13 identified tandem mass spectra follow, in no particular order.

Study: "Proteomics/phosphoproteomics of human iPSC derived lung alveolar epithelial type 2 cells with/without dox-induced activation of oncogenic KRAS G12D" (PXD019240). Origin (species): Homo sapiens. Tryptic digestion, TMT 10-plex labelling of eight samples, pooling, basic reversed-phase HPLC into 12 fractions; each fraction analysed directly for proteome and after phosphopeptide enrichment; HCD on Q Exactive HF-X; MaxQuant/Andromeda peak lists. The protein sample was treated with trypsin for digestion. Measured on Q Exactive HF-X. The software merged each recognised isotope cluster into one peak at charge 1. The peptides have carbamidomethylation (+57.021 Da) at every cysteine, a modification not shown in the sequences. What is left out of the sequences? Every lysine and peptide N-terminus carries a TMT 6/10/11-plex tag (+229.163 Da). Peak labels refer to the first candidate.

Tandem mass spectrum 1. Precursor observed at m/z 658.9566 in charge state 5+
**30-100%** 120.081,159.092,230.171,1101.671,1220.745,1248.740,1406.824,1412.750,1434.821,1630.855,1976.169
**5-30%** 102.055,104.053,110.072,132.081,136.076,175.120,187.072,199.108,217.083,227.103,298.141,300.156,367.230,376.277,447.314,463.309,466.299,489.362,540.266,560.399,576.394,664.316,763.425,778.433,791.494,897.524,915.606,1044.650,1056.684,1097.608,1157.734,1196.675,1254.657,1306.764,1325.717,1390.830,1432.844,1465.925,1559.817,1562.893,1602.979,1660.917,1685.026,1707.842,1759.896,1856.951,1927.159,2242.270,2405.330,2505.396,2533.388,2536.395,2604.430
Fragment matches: 175.12 [y1], 540.27 [y4], 897.52 [y5], 1097.61 [y7], 1196.68 [y8], 1325.72 [y9], 1412.75 [y10], 1559.82 [y11], 1630.86 [y12], 1759.90 [y13], 1856.95 [y14], 915.61 [b4], 1044.65 [b5], 1101.67 [b6], 1248.74 [b7], 1434.82 [b8], 1660.92 [b10], 1220.75 [a7], 1406.82 [a8], 187.07 [int EG], 199.11 [int PE-CO], 217.08 [int SE], 227.10 [int PE], 298.14 [int PEA], 300.16 [int EVA], 102.06 [immonium E], 110.07 [immonium H], 120.08 [immonium F], 159.09 [immonium W], 230.17 [intact tag]
Call: SLQKEGFWPEAFSEVAEKHNNR
Probability correct: 99%
Theoretical neutral mass: 3289.7452 Da; Mass error: +0.4 ppm; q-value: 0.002; Measured neutral mass: 3289.747 Da

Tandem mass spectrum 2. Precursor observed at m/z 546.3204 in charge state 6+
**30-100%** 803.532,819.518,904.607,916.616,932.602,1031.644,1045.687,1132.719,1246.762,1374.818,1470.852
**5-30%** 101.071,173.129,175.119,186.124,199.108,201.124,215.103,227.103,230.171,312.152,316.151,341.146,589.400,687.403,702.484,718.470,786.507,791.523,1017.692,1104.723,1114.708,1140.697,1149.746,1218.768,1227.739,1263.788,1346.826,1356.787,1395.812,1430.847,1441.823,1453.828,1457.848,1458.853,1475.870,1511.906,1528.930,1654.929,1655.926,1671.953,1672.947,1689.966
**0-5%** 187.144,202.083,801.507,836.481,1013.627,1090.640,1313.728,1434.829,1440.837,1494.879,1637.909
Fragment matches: 175.12 [y1], 589.40 [y3], 702.48 [y4], 803.53 [y5], 916.62 [y6], 1031.64 [y7], 687.40 [y10++], 1470.85 [y11], 718.47 [b2], 819.52 [b3], 932.60 [b4], 1045.69 [b5], 1132.72 [b6], 1246.76 [b7], 1374.82 [b8], 1475.87 [b9], 1689.97 [b11], 786.51 [y5-NH3], 1013.63 [y7-H2O], 1227.74 [y9-NH3], 1453.83 [y11-NH3], 801.51 [b3-H2O], 1114.71 [b6-H2O], 1457.85 [b9-H2O], 1458.85 [b9-NH3], 1671.95 [b11-H2O], 1672.95 [b11-NH3], 836.48 [b11-H2O++], 791.52 [a3], 904.61 [a4], 1017.69 [a5], 1104.72 [a6], 1218.77 [a7], 1346.83 [a8], 173.13 [int LS-CO], 199.11 [int PE-CO], 201.12 [int LS], 202.08 [int SN], 215.10 [int VD], 227.10 [int PE], 316.15 [int TVD], 341.15 [int PEN], 101.07 [immonium Q], 230.17 [intact tag]
Call: MKTILSNQTVDIPENVDITLKGR
Probability correct: 99%
Theoretical neutral mass: 3271.8782 Da; Mass error: +0.2 ppm; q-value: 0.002; Measured neutral mass: 3271.879 Da

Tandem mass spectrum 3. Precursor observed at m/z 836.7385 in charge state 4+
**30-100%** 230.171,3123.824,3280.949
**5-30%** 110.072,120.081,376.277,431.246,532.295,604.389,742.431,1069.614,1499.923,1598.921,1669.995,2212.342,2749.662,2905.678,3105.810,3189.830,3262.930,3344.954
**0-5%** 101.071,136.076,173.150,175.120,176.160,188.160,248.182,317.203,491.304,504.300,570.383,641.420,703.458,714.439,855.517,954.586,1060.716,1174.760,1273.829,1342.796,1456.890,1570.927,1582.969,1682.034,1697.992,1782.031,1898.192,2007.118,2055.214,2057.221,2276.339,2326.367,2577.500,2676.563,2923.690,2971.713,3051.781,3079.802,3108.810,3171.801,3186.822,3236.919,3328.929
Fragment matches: 376.28 [y1], 491.30 [y2], 604.39 [y3], 703.46 [y4], 1060.72 [y5], 1174.76 [y6], 1273.83 [y7], 1499.92 [y9], 317.20 [b1], 431.25 [b2], 532.30 [b3], 742.43 [b5], 855.52 [b6], 954.59 [b7], 1069.61 [b8], 1598.92 [b11], 1697.99 [b12], 1582.97 [y10-CH4SO], 1682.03 [y11-CH4SO], 2326.37 [y15-CH4SO], 2007.12 [b15-CH4SO], 2577.50 [b18-CH4SO], 2676.56 [b19-CH4SO], 504.30 [a3], 714.44 [a5], 1570.93 [a11], 1670.00 [a12], 230.17 [intact tag]
Call: SNTPILVDGKDVM[+15.9949]PEVNKVLDK
Probability correct: 99%
Theoretical neutral mass: 3342.9244 Da; Mass error: +0.1 ppm; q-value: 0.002; Measured neutral mass: 3342.925 Da

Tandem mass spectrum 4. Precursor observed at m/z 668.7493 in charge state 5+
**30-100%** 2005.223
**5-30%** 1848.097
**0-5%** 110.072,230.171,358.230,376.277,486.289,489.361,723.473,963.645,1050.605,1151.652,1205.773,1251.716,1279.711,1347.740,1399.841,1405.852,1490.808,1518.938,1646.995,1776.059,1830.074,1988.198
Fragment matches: 376.28 [y1], 489.36 [y2], 723.47 [y4], 1347.74 [y9], 1050.61 [b5], 1151.65 [b6], 1279.71 [b7], 1490.81 [b9], 1251.72 [a7], 110.07 [immonium H], 230.17 [intact tag]
Call: TTCTKTQPNLDNCPFHDQPHLK
Probability correct: 90%
Theoretical neutral mass: 3338.7109 Da; Mass error: -0.2 ppm; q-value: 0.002; Measured neutral mass: 3338.710 Da

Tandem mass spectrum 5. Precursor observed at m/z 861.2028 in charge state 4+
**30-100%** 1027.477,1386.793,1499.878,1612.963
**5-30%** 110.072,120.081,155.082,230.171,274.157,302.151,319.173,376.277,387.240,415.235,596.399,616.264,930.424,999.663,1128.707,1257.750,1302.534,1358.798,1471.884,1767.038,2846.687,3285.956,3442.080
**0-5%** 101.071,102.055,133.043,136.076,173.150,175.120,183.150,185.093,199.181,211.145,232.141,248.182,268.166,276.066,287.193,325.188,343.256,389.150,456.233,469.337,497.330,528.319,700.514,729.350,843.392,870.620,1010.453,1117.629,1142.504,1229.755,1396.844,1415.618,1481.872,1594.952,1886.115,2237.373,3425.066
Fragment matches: 175.12 [y1], 232.14 [y2], 319.17 [y3], 456.23 [y4], 616.26 [y5], 729.35 [y6], 843.39 [y7], 930.42 [y8], 1027.48 [y9], 1142.50 [y10], 1302.53 [y11], 1415.62 [y12], 343.26 [b1], 700.51 [b2], 870.62 [b4], 999.66 [b5], 1128.71 [b6], 1257.75 [b7], 1386.79 [b8], 1499.88 [b9], 1612.96 [b10], 1767.04 [b12], 1010.45 [y9-NH3], 1481.87 [b9-H2O], 1594.95 [b10-H2O], 1229.76 [a7], 1358.80 [a8], 1471.88 [a9], 155.08 [int PG], 183.15 [int LP-CO], 185.09 [int PS], 211.15 [int LP], 268.17 [int LPG], 276.07 [int CD], 302.15 [int PGF], 389.15 [int LCD], 415.24 [int LPGF], 528.32 [int PGFIL], 102.06 [immonium E], 110.07 [immonium H], 120.08 [immonium F], 133.04 [immonium C(cam)], 230.17 [intact tag]
Call: LKGIEEEEILPGFILCDPSNLCHSGR
Probability correct: 99%
Theoretical neutral mass: 3440.7838 Da; Mass error: -0.5 ppm; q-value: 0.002; Measured neutral mass: 3440.782 Da

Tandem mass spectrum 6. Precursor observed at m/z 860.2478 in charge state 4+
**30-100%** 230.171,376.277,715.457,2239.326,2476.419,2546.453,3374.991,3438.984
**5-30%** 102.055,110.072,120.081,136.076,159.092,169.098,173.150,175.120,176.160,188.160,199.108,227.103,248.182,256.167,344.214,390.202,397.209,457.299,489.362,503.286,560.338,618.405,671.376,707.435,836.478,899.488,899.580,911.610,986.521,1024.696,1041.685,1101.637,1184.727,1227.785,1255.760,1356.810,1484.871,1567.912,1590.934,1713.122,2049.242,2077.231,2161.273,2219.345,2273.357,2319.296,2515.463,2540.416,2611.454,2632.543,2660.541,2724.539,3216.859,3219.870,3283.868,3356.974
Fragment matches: 376.28 [y1], 489.36 [y2], 618.41 [y3], 715.46 [y4], 899.58 [y6], 1101.64 [y8], 344.21 [b1], 457.30 [b2], 1041.69 [b6], 1227.79 [b8], 1590.93 [b11], 2077.23 [b13], 2273.36 [b15-CH4SO], 2546.45 [b18-CH4SO], 2049.24 [a13], 397.21 [int DAIP], 102.06 [immonium E], 120.08 [immonium F], 230.17 [intact tag]
Call: NLGIGKVSSFEEKM[+15.9949]ISDAIPELK
Probability correct: 99%
Theoretical neutral mass: 3436.9663 Da; Mass error: -1.2 ppm; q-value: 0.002; Measured neutral mass: 3436.962 Da

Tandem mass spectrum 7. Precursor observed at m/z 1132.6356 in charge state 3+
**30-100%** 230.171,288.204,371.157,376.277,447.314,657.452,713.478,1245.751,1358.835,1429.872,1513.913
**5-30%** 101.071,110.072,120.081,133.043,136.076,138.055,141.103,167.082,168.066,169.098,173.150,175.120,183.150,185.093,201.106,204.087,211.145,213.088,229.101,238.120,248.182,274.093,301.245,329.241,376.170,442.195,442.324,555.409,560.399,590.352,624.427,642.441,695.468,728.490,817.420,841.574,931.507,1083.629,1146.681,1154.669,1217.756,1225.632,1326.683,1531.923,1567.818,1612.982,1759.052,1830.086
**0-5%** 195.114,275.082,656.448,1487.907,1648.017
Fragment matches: 175.12 [y1], 288.20 [y2], 817.42 [y7], 1225.63 [y11], 1326.68 [y12], 1567.82 [y14], 1146.68 [b6], 1245.75 [b7], 1358.84 [b8], 1429.87 [b9], 1217.76 [a7], 101.07 [immonium Q], 110.07 [immonium H], 230.17 [intact tag]
Call: LSKEETVLATVQALQTASHLSQQADLR
Probability correct: 90%
Theoretical neutral mass: 3394.8826 Da; Mass error: +0.7 ppm; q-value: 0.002; Measured neutral mass: 3394.885 Da

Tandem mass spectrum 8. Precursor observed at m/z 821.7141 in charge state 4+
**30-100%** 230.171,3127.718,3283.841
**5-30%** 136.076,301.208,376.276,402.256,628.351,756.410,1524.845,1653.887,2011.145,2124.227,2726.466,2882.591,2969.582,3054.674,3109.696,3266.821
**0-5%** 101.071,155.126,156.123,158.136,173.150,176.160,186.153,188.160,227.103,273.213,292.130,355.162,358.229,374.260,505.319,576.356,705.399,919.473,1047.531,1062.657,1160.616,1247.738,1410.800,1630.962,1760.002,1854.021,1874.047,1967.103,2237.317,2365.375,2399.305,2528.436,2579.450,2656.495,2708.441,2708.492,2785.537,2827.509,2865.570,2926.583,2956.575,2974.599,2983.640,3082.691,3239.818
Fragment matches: 376.28 [y1], 505.32 [y2], 576.36 [y3], 705.40 [y4], 1062.66 [y5], 1247.74 [y7], 1410.80 [y8], 1524.85 [y9], 1653.89 [y10], 2011.15 [y11], 2124.23 [y12], 2237.32 [y13], 2365.38 [y14], 2528.44 [y15], 2656.50 [y16], 2785.54 [y17], 2882.59 [y18], 2983.64 [y19], 301.21 [b1], 402.26 [b2], 628.35 [b4], 756.41 [b5], 919.47 [b6], 1047.53 [b7], 1160.62 [b8], 1630.96 [b10], 1760.00 [b11], 1874.05 [b12], 2579.45 [b16], 2708.49 [b17], 2865.57 [y18-NH3], 273.21 [a1], 374.26 [a2], 3283.84 [prec], 355.16 [int PEQ], 101.07 [immonium Q], 136.08 [immonium Y], 230.17 [intact tag]
Call: ATPEQYQILKENYGQKEAEK
Probability correct: 99%
Theoretical neutral mass: 3282.8271 Da; Mass error: +0.0 ppm; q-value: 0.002; Measured neutral mass: 3282.827 Da

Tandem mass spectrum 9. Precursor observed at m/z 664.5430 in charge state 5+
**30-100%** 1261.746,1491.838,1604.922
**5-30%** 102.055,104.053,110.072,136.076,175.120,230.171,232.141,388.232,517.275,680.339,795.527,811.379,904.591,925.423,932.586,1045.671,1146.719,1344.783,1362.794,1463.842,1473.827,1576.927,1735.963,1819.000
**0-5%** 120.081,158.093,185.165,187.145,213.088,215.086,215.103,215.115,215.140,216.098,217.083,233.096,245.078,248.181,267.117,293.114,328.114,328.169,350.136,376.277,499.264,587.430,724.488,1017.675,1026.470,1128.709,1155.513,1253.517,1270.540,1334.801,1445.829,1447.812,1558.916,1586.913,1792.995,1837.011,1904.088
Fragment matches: 175.12 [y1], 232.14 [y2], 388.23 [y4], 517.28 [y5], 680.34 [y6], 811.38 [y7], 925.42 [y8], 1026.47 [y9], 1155.51 [y10], 1270.54 [y11], 587.43 [b1], 724.49 [b2], 795.53 [b3], 932.59 [b4], 1045.67 [b5], 1146.72 [b6], 1261.75 [b7], 1362.79 [b8], 1491.84 [b9], 1604.92 [b10], 1735.96 [b11], 1837.01 [b12], 158.09 [y1-NH3], 215.12 [y2-NH3], 499.26 [y5-H2O], 1253.52 [y11-NH3], 1128.71 [b6-H2O], 1344.78 [b8-H2O], 1473.83 [b9-H2O], 1586.91 [b10-H2O], 1819.00 [b12-H2O], 904.59 [a4], 1017.68 [a5], 1334.80 [a8], 1463.84 [a9], 1576.93 [a10], 187.15 [int LT-CO], 215.09 [int MT-H2O], 215.10 [int VD], 215.14 [int LT], 216.10 [int TN], 217.08 [int TD], 233.10 [int MT], 245.08 [int DE], 293.11 [int YE], 350.14 [int YEG], 102.06 [immonium E], 104.05 [immonium M], 110.07 [immonium H], 136.08 [immonium Y], 230.17 [intact tag]
Call: KHAHLTDTEIMTLVDETNMYEGVGR
Probability correct: 99%
Theoretical neutral mass: 3317.6790 Da; Mass error: -0.1 ppm; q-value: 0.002; Measured neutral mass: 3317.679 Da

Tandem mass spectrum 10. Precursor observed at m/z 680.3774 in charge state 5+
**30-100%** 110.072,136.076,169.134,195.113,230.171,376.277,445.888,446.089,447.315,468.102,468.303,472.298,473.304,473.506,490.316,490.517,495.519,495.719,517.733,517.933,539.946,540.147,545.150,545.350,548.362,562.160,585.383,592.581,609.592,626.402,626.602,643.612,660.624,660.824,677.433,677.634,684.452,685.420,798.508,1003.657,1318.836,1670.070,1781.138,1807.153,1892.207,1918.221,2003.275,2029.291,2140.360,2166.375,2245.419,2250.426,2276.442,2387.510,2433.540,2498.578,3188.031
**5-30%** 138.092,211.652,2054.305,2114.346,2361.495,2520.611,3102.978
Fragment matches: 376.28 [y1], 447.32 [y2], 548.36 [y3], 685.42 [y4], 798.51 [y5], 472.30 [b2], 585.38 [b3], 684.45 [b4], 110.07 [immonium H], 136.08 [immonium Y], 230.17 [intact tag]
Call: LELVPVPQSAHGDFYVGDAYLVLHTAK
Probability correct: 90%
Theoretical neutral mass: 3396.8488 Da; Mass error: +0.5 ppm; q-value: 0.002; Measured neutral mass: 3396.851 Da

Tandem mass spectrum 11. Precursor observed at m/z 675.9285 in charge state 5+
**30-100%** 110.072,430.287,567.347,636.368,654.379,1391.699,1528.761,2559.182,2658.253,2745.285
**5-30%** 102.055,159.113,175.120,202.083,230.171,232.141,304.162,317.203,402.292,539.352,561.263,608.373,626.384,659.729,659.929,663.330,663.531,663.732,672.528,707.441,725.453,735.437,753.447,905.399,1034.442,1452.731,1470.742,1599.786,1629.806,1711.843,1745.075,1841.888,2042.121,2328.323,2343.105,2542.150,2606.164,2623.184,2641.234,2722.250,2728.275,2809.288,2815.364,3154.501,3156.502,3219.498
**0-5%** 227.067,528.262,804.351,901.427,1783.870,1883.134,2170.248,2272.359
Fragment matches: 175.12 [y1], 304.16 [y2], 561.26 [y4], 804.35 [y6], 905.40 [y7], 1034.44 [y8], 1391.70 [y9], 1528.76 [y10], 1629.81 [y11], 2623.18 [y19], 2722.25 [y20], 2809.29 [y21], 317.20 [b1], 430.29 [b2], 567.35 [b3], 654.38 [b4], 753.45 [b5], 1470.74 [b11], 1599.79 [b12], 2815.36 [b20], 1841.89 [y13-CH4SO], 2343.11 [y17-CH4SO], 2559.18 [y19-CH4SO], 2606.16 [y19-NH3], 2658.25 [y20-CH4SO], 2745.29 [y21-CH4SO], 636.37 [b4-H2O], 735.44 [b5-H2O], 1452.73 [b11-H2O], 1783.87 [b14-CH4SO], 402.29 [a2], 539.35 [a3], 626.38 [a4], 725.45 [a5], 672.53 [prec-NH3^5], 102.06 [immonium E], 110.07 [immonium H], 230.17 [intact tag]
Call: SLHSVSEERTDEM[+15.9949]THKETNEQEER
Probability correct: 99%
Theoretical neutral mass: 3374.6050 Da; Mass error: +0.3 ppm; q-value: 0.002; Measured neutral mass: 3374.606 Da

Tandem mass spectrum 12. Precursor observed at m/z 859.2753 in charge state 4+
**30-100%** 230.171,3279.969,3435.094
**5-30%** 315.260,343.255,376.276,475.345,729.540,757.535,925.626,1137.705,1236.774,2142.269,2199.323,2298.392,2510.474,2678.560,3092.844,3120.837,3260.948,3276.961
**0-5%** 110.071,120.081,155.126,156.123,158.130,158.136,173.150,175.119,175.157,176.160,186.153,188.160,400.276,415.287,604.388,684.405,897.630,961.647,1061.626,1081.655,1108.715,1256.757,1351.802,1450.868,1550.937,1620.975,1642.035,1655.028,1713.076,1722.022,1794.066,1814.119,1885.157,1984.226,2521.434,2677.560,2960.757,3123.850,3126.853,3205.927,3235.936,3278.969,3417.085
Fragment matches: 376.28 [y1], 475.35 [y2], 604.39 [y3], 961.65 [y4], 1108.72 [y5], 1236.77 [y7], 1351.80 [y8], 1450.87 [y9], 1620.98 [y11], 1722.02 [y12], 2677.56 [y19], 343.26 [b1], 400.28 [b2], 757.54 [b3], 925.63 [b5], 1137.71 [b7], 1642.04 [b9], 1713.08 [b10], 1814.12 [b11], 1885.16 [b12], 1984.23 [b13], 315.26 [a1], 729.54 [a3], 897.63 [a5], 120.08 [immonium F], 230.17 [intact tag], 2678.56 [y19 isotope]
Call: IGKPAPDFKATAVVDGAFKEVK
Probability correct: 99%
Theoretical neutral mass: 3433.0723 Da; Mass error: -0.1 ppm; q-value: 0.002; Measured neutral mass: 3433.072 Da

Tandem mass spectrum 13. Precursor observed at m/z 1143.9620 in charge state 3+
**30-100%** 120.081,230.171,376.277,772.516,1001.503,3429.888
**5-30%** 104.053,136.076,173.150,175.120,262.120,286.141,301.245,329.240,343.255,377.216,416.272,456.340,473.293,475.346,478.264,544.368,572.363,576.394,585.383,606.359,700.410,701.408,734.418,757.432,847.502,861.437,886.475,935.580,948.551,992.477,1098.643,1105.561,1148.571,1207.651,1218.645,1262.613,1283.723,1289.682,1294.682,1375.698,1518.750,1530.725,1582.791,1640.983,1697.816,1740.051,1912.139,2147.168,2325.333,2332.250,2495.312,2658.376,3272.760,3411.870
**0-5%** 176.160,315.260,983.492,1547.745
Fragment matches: 376.28 [y1], 475.35 [y2], 576.39 [y3], 772.52 [y5], 935.58 [y6], 1098.64 [y7], 1283.72 [y10], 1640.98 [y11], 1740.05 [y12], 1912.14 [y14], 2325.33 [y18], 329.24 [b1], 416.27 [b2], 473.29 [b3], 572.36 [b4], 701.41 [b5], 861.44 [b6], 992.48 [b7], 1105.56 [b8], 1218.65 [b9], 1289.68 [b10], 1518.75 [b12], 2147.17 [b16], 2332.25 [b19], 2495.31 [b20], 2658.38 [b21], 301.25 [a1], 544.37 [a4], 3429.89 [prec], 286.14 [int GVE], 104.05 [immonium M], 136.08 [immonium Y], 230.17 [intact tag]
Call: VSGVECMIIANDATVKGGAYYPVTVK
Probability correct: 99%
Theoretical neutral mass: 3428.8656 Da; Mass error: -0.4 ppm; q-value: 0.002; Measured neutral mass: 3428.864 Da